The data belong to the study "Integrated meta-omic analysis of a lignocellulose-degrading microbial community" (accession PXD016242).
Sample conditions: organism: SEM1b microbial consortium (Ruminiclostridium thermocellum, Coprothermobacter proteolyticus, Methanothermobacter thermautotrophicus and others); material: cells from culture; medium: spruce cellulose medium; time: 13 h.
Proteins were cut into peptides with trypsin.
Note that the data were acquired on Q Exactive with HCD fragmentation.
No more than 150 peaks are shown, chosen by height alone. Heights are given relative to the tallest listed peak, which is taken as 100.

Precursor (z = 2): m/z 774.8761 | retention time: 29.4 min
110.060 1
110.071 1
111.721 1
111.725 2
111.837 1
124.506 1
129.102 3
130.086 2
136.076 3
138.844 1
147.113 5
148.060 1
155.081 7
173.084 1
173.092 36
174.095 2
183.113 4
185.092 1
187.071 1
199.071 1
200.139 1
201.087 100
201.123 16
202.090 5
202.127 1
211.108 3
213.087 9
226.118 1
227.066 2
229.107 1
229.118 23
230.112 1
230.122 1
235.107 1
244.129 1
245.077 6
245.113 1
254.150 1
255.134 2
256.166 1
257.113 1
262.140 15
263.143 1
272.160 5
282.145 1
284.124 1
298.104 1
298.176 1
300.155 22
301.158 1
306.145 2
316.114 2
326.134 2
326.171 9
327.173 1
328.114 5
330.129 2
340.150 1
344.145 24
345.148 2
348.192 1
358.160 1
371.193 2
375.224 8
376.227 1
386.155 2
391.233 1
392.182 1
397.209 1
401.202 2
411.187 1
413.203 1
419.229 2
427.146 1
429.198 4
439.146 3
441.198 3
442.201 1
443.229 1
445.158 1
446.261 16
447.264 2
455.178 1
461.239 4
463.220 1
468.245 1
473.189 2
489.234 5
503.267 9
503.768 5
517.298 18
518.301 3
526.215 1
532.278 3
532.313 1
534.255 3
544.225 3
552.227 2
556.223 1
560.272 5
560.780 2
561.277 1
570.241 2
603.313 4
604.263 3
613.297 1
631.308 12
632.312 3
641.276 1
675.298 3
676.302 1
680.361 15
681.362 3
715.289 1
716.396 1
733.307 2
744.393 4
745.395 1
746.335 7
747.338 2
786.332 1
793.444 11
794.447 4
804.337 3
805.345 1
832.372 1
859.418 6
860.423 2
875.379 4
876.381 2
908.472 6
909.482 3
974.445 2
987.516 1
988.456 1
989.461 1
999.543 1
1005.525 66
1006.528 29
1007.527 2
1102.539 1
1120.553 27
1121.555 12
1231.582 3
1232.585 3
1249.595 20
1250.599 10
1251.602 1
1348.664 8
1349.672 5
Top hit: AEVEDPDLYAAIDK (prob. 0.99)
Modifications: none; Molecular formula: C68H105N15O26; Theoretical neutral mass: 1547.7355 Da; Intensity explained: 85%; Bond coverage: 12 of 13; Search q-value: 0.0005; Precursor neutral mass: 1547.738 Da
Identified fragments:
m/z 129.102: y1-H2O
m/z 130.086: y1-NH3
m/z 136.076: imm Y
m/z 147.113: y1
m/z 173.092: a2
m/z 174.095: a2 M+1
m/z 185.092: DP-CO internal
m/z 201.087: b2
m/z 201.123: EV-CO internal
m/z 202.090: b2 M+1
m/z 202.127: EV-CO internal M+1
m/z 211.108: EV-H2O internal
m/z 213.087: DP internal
m/z 227.066: ED-H2O internal
m/z 229.118: EV internal
m/z 230.122: EV internal M+1
m/z 235.107: YA internal
m/z 244.129: y2-H2O
m/z 245.077: ED internal
m/z 245.113: y2-NH3
m/z 256.166: AAI internal
m/z 262.140: y2
m/z 263.143: y2 M+1
m/z 272.160: a3
m/z 282.145: b3-H2O
m/z 300.155: b3
m/z 301.158: b3 M+1
m/z 306.145: YAA internal
m/z 326.134: VED-H2O internal
m/z 326.171: PDL internal
m/z 327.173: PDL internal M+1
m/z 328.114: DPD internal
m/z 340.150: EVE-H2O internal
m/z 344.145: VED internal
m/z 345.148: VED internal M+1
m/z 348.192: LYA internal
m/z 358.160: EVE internal
m/z 371.193: AAID internal
m/z 375.224: y3
m/z 376.227: y3 M+1
m/z 392.182: DLY internal
m/z 401.202: a4
m/z 411.187: b4-H2O
m/z 419.229: LYAA internal
m/z 429.198: b4
m/z 441.198: VEDP internal
m/z 442.201: VEDP internal M+1
m/z 446.261: y4
m/z 447.264: y4 M+1
m/z 463.220: DLYA internal
m/z 473.189: EVED internal
m/z 489.234: PDLY internal
m/z 503.267: y9++
m/z 503.768: y9++ M+1
m/z 517.298: y5
m/z 518.301: y5 M+1
m/z 526.215: b5-H2O
m/z 544.225: b5
m/z 560.272: PDLYA internal
m/z 561.277: PDLYA internal M+1
m/z 631.308: PDLYAA internal
m/z 632.312: PDLYAA internal M+1
m/z 641.276: b6
m/z 680.361: y6
m/z 681.362: y6 M+1
m/z 793.444: y7
m/z 794.447: y7 M+1
m/z 908.472: y8
m/z 909.482: y8 M+1
m/z 987.516: y9-H2O
m/z 1005.525: y9
m/z 1006.528: y9 M+1
m/z 1007.527: y9 M+2
m/z 1102.539: y10-H2O
m/z 1120.553: y10
m/z 1121.555: y10 M+1
m/z 1231.582: y11-H2O
m/z 1232.585: y11-H2O M+1
m/z 1249.595: y11
m/z 1250.599: y11 M+1
m/z 1251.602: y11 M+2
m/z 1348.664: y12
m/z 1349.672: y12 M+1